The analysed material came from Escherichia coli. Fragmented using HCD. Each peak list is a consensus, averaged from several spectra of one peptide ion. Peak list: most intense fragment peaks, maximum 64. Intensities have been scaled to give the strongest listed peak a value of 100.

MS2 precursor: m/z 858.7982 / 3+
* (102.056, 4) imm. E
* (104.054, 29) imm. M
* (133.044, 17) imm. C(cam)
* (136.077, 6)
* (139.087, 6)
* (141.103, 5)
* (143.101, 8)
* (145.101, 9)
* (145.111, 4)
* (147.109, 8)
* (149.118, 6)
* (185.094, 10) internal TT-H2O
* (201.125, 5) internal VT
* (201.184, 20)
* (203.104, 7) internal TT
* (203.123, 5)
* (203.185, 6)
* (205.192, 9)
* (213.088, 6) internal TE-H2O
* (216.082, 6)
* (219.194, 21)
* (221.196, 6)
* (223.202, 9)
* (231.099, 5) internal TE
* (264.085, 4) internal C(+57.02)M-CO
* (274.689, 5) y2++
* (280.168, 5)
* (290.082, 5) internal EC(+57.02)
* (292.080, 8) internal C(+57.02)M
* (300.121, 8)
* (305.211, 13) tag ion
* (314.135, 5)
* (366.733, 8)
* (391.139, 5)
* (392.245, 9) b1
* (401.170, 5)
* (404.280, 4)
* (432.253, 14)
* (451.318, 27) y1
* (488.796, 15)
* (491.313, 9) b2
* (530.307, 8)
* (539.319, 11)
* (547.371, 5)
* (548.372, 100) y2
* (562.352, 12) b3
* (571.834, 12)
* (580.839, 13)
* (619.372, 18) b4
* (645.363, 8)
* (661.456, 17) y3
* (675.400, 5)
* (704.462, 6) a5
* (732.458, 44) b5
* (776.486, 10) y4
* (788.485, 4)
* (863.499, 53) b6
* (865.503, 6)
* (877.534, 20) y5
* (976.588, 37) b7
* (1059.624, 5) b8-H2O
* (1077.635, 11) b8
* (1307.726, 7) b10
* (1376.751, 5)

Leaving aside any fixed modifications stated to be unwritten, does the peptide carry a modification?
Modified: yes (an iTRAQ 8-plex tag on the N-terminus, carbamidomethylation on C11 and an iTRAQ 8-plex tag on K18).

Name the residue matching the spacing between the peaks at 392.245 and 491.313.
The difference is 99.068, which corresponds to valine (V), residue mass 99.068.

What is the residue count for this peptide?
18 amino acid residues.

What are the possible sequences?
(+304.21)-SVAGLMITTEC(+57.02)MVTDLPK(+304.21) [99%]

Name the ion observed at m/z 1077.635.
m/z 1077.635 is assigned as b8, that is, the first 8 residues (SVAGLMIT), charge 1+.

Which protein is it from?
Chaperonin GroEL (groEL, P0A6F5), residues 509 to 526.

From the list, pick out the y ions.
y1, y2, y3, y4 and y5.

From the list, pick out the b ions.
b1, b2, b3, b4, b5, b6, b7, b8 and b10.